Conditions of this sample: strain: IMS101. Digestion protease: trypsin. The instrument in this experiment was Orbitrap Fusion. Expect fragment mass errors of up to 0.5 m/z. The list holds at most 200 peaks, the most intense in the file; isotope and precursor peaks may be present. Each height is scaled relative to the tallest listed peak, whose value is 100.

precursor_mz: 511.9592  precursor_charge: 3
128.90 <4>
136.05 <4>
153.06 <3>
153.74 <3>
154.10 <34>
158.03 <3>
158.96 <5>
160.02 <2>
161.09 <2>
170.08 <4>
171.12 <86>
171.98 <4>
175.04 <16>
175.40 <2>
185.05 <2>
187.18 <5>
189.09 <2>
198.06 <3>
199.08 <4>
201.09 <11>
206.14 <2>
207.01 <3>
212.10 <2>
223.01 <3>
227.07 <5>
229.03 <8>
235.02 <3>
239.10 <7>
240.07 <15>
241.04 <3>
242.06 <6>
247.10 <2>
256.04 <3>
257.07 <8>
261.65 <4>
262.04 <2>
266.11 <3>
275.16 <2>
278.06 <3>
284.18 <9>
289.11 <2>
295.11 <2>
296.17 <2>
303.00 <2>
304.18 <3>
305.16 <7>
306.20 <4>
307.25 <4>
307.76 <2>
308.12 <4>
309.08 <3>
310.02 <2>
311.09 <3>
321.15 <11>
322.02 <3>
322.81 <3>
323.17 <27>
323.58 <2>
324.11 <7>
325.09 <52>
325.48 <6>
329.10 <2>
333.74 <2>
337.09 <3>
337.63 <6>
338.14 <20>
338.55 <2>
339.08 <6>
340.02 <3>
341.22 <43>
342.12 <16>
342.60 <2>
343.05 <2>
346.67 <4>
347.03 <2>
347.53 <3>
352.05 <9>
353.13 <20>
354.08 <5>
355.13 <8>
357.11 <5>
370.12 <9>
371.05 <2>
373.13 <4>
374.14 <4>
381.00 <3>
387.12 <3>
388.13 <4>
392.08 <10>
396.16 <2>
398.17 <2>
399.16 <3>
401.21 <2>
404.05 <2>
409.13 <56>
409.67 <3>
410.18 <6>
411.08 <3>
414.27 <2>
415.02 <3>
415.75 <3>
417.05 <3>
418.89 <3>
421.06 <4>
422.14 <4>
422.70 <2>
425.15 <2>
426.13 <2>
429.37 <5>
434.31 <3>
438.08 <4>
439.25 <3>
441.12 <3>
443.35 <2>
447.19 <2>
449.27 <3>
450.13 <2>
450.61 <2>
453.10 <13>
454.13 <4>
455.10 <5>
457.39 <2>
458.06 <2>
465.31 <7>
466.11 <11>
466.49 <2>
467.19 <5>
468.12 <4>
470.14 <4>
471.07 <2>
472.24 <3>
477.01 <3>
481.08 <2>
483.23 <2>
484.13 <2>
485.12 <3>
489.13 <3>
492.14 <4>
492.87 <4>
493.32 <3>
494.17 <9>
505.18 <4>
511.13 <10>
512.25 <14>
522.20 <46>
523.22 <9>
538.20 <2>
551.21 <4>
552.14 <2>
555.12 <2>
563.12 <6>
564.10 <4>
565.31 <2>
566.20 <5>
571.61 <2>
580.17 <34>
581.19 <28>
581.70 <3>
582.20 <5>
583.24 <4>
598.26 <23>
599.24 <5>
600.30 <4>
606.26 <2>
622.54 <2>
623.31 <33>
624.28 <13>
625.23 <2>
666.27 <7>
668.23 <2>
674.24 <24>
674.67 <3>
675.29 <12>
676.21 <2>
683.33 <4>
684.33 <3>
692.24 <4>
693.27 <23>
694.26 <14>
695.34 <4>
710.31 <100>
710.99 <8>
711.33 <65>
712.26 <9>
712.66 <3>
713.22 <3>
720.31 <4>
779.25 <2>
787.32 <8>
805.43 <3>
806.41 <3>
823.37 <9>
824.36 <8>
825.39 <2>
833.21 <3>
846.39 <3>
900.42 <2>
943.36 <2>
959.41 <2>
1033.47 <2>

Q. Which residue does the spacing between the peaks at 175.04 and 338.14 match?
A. Delta = 163.10; match: tyrosine (Y) (residue mass 163.06).

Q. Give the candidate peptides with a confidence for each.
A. QQLLDLLSTLAYR [confident, 99%]

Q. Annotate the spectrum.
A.
175.04 y1
338.14 y2
409.13 y3
522.20 y4
623.31 y5
710.31 y6
823.37 y7
257.07 b2
370.12 b3
483.23 b4
598.26 b5
321.15 y2-NH3
392.08 y3-NH3
240.07 b2-NH3
352.05 b3-H2O
353.13 b3-NH3
466.11 b4-NH3
580.17 b5-H2O
229.03 a2
693.27 y6-NH3 or b6-H2O
136.05 Y immonium
354.08 b3-NH3 isotope
371.05 b3 isotope
523.22 y4 isotope
599.24 b5 isotope
624.28 y5 isotope

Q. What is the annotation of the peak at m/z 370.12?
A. m/z 370.12, ion b3, the first 3 residues (QQL), charge 1+.

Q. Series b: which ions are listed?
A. b2, b3, b4 and b5.

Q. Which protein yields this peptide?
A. Orotate phosphoribosyltransferase (pyrE, Q112A1), residues 23 to 35.

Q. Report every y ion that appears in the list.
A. y1, y2, y3, y4, y5, y6 and y7.